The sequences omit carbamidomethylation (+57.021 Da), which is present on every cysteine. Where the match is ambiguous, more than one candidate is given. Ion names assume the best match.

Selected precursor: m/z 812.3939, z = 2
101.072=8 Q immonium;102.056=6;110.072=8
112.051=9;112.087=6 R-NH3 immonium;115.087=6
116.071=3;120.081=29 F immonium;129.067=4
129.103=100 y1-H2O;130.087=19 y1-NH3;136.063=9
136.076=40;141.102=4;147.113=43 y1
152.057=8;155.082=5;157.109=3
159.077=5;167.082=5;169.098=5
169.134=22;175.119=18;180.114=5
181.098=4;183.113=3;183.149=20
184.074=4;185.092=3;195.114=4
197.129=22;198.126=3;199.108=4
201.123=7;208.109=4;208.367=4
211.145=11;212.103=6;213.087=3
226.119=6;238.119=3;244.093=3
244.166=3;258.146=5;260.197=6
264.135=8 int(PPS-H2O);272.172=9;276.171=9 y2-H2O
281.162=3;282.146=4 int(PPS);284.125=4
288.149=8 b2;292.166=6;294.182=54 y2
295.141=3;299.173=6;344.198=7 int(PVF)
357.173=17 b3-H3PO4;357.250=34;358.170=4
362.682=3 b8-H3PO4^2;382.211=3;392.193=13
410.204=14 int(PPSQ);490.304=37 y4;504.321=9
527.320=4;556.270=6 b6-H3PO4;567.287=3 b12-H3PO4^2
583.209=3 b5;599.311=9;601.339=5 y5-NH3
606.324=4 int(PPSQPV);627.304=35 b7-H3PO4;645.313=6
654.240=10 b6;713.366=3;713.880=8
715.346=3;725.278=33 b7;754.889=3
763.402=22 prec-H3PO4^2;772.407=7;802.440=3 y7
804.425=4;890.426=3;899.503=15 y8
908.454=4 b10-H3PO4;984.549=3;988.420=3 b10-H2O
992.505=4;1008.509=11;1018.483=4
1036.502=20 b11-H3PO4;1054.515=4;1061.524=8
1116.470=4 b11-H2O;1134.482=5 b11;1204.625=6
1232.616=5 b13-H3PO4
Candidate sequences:
- RMS(+79.97)GAAAPPSQPVFK: 90%
Modifications: phosphorylation on S3 | Molecular formula: C68H111N20O22PS | Mass error: +5.7 ppm | Explained intensity: 53% | Backbone bonds with an ion: 8 of 14 | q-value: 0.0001 | Taxon: Neurospora crassa | Precursor neutral mass: 1622.773 Da

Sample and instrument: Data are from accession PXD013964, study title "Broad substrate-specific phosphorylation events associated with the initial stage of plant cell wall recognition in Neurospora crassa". Sample: Neurospora crassa. enzyme=trypsin. Spectra were acquired on Q Exactive.